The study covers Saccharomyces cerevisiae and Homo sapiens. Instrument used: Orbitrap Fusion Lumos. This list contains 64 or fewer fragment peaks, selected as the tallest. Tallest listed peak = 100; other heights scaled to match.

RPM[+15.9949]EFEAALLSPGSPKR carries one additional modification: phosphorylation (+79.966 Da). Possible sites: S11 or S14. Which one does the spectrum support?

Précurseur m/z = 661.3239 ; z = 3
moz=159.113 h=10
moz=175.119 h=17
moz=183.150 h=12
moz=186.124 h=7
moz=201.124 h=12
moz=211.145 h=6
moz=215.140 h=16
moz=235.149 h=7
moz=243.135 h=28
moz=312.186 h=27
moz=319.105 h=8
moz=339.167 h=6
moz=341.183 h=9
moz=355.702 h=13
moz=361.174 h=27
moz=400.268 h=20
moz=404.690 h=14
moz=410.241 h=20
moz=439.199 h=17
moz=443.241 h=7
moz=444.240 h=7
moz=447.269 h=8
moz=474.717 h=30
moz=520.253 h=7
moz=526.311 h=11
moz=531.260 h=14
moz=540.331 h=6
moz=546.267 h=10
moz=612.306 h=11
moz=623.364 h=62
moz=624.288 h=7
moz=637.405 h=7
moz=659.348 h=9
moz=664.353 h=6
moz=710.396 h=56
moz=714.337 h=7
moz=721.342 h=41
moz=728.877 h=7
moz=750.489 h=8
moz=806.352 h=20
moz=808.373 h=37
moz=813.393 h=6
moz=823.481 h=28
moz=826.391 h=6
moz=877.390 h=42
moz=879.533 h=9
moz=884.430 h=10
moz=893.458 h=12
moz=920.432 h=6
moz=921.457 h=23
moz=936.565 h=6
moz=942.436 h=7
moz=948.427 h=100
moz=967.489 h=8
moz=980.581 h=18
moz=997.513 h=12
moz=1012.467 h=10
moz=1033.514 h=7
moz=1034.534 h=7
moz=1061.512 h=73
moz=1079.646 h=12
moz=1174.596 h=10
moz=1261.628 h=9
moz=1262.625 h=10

The modification is assigned to S14: RPM[+15.9949]EFEAALLSPGS[+79.9663]PKR. On the basis of y6++ at 361.174, y6 at 721.342 and b11 at 1261.628, the site that fits is S14, not S11.

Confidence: firm
Explained peaks: 175.119 -> y1 | 400.268 -> y3 | 624.288 -> y5 | 721.342 -> y6 | 361.174 -> y6++ | 808.373 -> y7 | 404.690 -> y7++ | 921.457 -> y8 | 1034.534 -> y9 | 806.352 -> b6 | 877.390 -> b7 | 439.199 -> b7++ | 948.427 -> b8 | 474.717 -> b8++ | 1061.512 -> b9 | 531.260 -> b9++ | 1174.596 -> b10 | 1261.628 -> b11 | 235.149 -> y4-H3PO4++ | 526.311 -> y5-H3PO4 | 623.364 -> y6-H3PO4 | 312.186 -> y6-H3PO4++ | 710.396 -> y7-H3PO4 | 355.702 -> y7-H3PO4++ | 823.481 -> y8-H3PO4 | 936.565 -> y9-H3PO4 | 813.393 -> b7-CH4SO | 884.430 -> b8-CH4SO | 997.513 -> b9-CH4SO | 920.432 -> a8 | 1033.514 -> a9 | 201.124 -> internal-LS | 1262.625 -> b11 isotope